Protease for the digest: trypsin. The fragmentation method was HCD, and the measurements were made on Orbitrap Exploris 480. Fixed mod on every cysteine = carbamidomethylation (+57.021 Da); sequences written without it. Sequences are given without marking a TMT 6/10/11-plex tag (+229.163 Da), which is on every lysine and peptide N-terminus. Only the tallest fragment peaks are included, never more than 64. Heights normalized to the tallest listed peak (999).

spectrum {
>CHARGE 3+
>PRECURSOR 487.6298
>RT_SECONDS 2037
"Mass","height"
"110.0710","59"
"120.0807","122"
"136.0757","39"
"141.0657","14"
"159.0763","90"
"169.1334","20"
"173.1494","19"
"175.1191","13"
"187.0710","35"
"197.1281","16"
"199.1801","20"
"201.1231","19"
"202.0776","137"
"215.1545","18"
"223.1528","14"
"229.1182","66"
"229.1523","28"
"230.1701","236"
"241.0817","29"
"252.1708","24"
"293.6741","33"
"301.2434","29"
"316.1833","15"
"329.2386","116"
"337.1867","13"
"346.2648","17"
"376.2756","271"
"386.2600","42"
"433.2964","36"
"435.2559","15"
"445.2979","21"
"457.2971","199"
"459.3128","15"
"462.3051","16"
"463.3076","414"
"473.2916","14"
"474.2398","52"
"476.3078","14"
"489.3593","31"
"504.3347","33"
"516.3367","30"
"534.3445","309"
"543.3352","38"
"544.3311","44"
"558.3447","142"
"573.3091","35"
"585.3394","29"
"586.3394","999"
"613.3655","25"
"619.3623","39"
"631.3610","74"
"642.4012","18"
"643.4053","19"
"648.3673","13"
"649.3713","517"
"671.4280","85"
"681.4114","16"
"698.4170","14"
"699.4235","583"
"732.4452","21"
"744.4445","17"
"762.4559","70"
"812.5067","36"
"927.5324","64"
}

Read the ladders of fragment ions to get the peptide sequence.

The precursor at m/z 487.6298, charge 3+, has a neutral mass of 1459.868 Da.

The y ladder begins at 19.018 (water plus a proton) and is read from the C-terminus:
y1 376.2756: +357.2578 = K(+229.16)
y2 463.3076: +87.0320 = S
y3 534.3445: +71.0369 = A
y4 649.3713: +115.0268 = a mass that would fit D
y5 762.4559: +113.0846 = L/I
End of the y ladder to MH+: 698.42 = a gap of unknown composition

The b ladder begins at 1.007 (a proton) and is read from the N-terminus:
b1 329.2386: +328.2313 = V with the terminal +229.16
b2 457.2971: +128.0585 = Q
b3 586.3394: +129.0423 = E
b4 699.4235: +113.0841 = L/I
b5 812.5067: +113.0832 = L/I
b6 927.5324: +115.0257 = a mass that would fit D
Taking water and the last b ion from MH+ leaves 515.33 = a gap of unknown composition

What the steps support is VQELL(115.0257 Da)ASK; they leave the rest open. I and L are not distinguished.

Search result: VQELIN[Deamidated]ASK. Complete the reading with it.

115.0257 Da is N[Deamidated], whose residues add up to 115.027.
The whole peptide comes to 1459.865 Da, against 1459.868 measured.

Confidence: high
Ion assignments: internal AS-H2O (141.07), internal AS (159.08), internal N[Deamidated]A (187.07), internal IN[Deamidated]-CO (201.12), y2-H2O++ (223.15), internal IN[Deamidated] (229.12), cleaved tag (230.17), a1+ (301.24), y4-H2O++ (316.18), b1+ (329.24), y1+ (376.28), y2-H2O+ (445.30), b2+ (457.30), y2+ (463.31), y3-H2O+ (516.34), y3+ (534.34), a3+ (558.34), b3+ (586.34), y4-H2O+ (631.36), y4+ (649.37), a4+ (671.43), b4-H2O+ (681.41), b4+ (699.42), y5-H2O+ (744.44), y5+ (762.46), b5+ (812.51), b6+ (927.53)